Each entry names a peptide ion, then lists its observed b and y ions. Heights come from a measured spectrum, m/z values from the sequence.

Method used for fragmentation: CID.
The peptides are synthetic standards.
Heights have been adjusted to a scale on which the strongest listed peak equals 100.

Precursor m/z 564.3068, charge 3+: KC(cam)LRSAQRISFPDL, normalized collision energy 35
(247.129; 1) y2
(279.663; 1) b4²⁺
(289.133; 1) b2
(323.179; 1) b5²⁺
(344.182; 12) y3
(358.697; 1) b6²⁺
(402.217; 1) b3
(422.727; 1) b7²⁺
(424.237; 1) y7²⁺
(488.267; 1) y8²⁺
(491.250; 4) y4
(500.777; 2) b8²⁺
(557.319; 1) b9²⁺
(558.318; 1) b4
(567.301; 1) y10²⁺
(578.282; 1) y5
(600.835; 2) b10²⁺
(645.350; 2) b5
(645.352; 2) y11²⁺
(674.369; 59) b11²⁺
(691.366; 1) y6
(701.894; 9) y12²⁺
(716.387; 16) b6
(722.896; 1) b12²⁺
(780.409; 100) b13²⁺
(781.909; 74) y13²⁺
(844.446; 1) b7
(847.467; 1) y7
(975.526; 1) y8
(1000.547; 1) b8
(1046.563; 1) y9
(1133.595; 1) y10

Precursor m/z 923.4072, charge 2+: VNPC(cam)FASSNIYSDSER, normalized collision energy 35
(304.162; 1) y2
(311.171; 1) b3
(391.194; 2) y3
(471.202; 1) b4
(492.225; 1) y8²⁺
(506.221; 1) y4
(579.257; 1) y10²⁺
(593.253; 5) y5
(618.270; 1) b5
(688.310; 1) y12²⁺
(689.308; 3) b6
(756.316; 8) y6
(768.325; 1) y13²⁺
(776.340; 1) b7
(816.852; 100) y14²⁺
(863.372; 1) b8
(869.400; 2) y7
(873.873; 2) y15²⁺
(977.415; 1) b9
(983.443; 3) y8
(1070.475; 4) y9
(1090.499; 4) b10
(1157.507; 8) y10
(1228.544; 7) y11
(1253.562; 3) b11
(1340.594; 1) b12
(1375.612; 3) y12
(1455.621; 1) b13
(1535.643; 1) y13
(1542.653; 1) b14
(1632.696; 2) y14
(1671.696; 1) b15

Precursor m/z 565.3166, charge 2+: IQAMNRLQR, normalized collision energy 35
(175.119; 62) y1
(242.150; 39) b2
(303.178; 11) y2
(313.187; 24) b3
(343.706; 5) y5²⁺
(409.227; 8) y6²⁺
(414.231; 3) b7²⁺
(416.262; 25) y3
(444.228; 5) b4
(444.745; 53) y7²⁺
(478.261; 7) b8²⁺
(508.775; 22) y8²⁺
(558.270; 8) b5
(572.363; 2) y4
(686.406; 10) y5
(714.372; 25) b6
(817.446; 4) y6
(827.456; 17) b7
(888.483; 24) y7
(955.514; 100) b8
(1016.542; 1) y8

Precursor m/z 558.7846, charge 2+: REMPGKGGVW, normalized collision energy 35
(205.097; 12) y1
(286.136; 10) b5²⁺
(286.151; 10) b2
(302.166; 1) y6²⁺
(304.166; 5) y2
(350.184; 1) b6²⁺
(361.187; 1) y3
(378.695; 3) b7²⁺
(407.205; 4) b8²⁺
(417.191; 100) b3
(418.208; 16) y4
(456.740; 15) b9²⁺
(480.734; 1) y9²⁺
(514.244; 6) b4
(546.303; 4) y5
(571.266; 18) b5
(603.325; 2) y6
(699.361; 40) b6
(700.378; 25) y7
(756.382; 7) b7
(813.404; 10) b8
(831.418; 3) y8
(912.472; 13) b9
(960.461; 2) y9

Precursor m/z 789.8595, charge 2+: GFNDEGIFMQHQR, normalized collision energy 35
(303.178; 11) y2
(319.140; 2) b3
(423.706; 3) y6²⁺
(434.167; 7) b4
(440.236; 22) y3
(480.248; 1) y7²⁺
(508.758; 3) y8²⁺
(563.210; 5) b5
(568.295; 31) y4
(573.280; 22) y9²⁺
(620.231; 3) b6
(630.793; 14) y10²⁺
(687.815; 35) y11²⁺
(699.336; 41) y5
(702.804; 1) b12²⁺
(733.315; 15) b7
(761.349; 17) y12²⁺
(846.404; 100) y6
(880.384; 4) b8
(959.488; 14) y7
(1011.424; 5) b9
(1016.509; 48) y8
(1139.483; 4) b10
(1145.552; 13) y9
(1260.579; 7) y10
(1276.542; 15) b11
(1374.622; 2) y11
(1404.600; 10) b12

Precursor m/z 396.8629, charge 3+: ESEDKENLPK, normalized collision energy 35
(122.586; 1) y2²⁺
(147.113; 4) y1
(179.128; 1) y3²⁺
(217.082; 1) b2
(236.150; 11) y4²⁺
(244.166; 43) y2
(295.127; 1) b5²⁺
(300.671; 9) y5²⁺
(346.124; 1) b3
(357.250; 24) y3
(364.719; 50) y6²⁺
(416.670; 1) b7²⁺
(422.232; 100) y7²⁺
(461.151; 1) b4
(471.293; 39) y4
(473.212; 2) b8²⁺
(486.753; 31) y8²⁺
(521.738; 2) b9²⁺
(530.269; 3) y9²⁺
(589.246; 1) b5
(600.335; 3) y5
(718.289; 1) b6
(728.430; 1) y6
(832.332; 1) b7
(843.457; 1) y7
(972.500; 1) y8